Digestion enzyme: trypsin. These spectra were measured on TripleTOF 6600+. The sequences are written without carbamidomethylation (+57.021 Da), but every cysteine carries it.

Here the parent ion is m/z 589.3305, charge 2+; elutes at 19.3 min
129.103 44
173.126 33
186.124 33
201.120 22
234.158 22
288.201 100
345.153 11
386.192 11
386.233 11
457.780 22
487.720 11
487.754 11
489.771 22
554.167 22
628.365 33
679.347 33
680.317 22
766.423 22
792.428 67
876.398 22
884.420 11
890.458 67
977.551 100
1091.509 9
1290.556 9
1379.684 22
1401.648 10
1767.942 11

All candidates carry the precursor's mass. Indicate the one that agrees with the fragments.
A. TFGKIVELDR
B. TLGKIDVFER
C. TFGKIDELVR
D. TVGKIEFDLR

D, that is, TVGKIEFDLR. Ion matches (b and y): 0 for A, 1 for B, 0 for C and 8 for D.

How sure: 0.99
Ions assigned: 173.126: a2, 186.124: int(GK), 201.120: b2, 288.201: y2, 386.233: b4, 628.365: b6, 679.347: y5, 792.428: y6, 890.458: b8, 977.551: y8